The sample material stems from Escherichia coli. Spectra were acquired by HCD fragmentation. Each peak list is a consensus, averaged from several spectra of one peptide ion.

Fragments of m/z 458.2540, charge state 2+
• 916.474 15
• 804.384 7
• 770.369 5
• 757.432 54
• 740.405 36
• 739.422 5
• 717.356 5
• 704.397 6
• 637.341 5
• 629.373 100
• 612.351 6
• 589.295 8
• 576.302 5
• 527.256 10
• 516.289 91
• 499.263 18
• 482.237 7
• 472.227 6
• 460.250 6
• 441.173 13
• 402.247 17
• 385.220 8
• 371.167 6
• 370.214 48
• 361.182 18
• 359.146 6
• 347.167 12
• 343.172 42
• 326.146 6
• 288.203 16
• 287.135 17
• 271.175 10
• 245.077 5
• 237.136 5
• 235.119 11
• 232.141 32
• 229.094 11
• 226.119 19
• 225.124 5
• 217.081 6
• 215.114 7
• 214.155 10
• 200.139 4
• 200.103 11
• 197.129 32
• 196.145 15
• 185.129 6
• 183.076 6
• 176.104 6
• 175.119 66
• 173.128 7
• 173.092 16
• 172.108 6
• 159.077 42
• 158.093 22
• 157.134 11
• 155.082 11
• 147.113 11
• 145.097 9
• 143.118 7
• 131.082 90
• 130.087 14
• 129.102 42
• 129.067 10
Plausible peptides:
  SAQINNIR: 0.99
Modified residues: none | Formula: C37H66N14O13 | Monoisotopic mass: 914.4934 Da | Matched intensity: 53% | From protein: 2-methylcitrate dehydratase (prpD, P77243) | Residues the ladder does not order: S1-A2
Peak labels: [(131.082, "a2"), (158.093, "y1-NH3"), (159.077, "b2"), (172.108, "internal AQ-CO"), (175.119, "y1"), (200.103, "internal AQ"), (229.094, "internal NN"), (271.175, "y2-NH3"), (287.135, "b3"), (288.203, "y2"), (385.220, "y3-NH3"), (402.247, "y3"), (499.263, "y4-NH3"), (516.289, "y4"), (612.351, "y5-NH3"), (629.373, "y5"), (740.405, "y6-NH3"), (757.432, "y6")]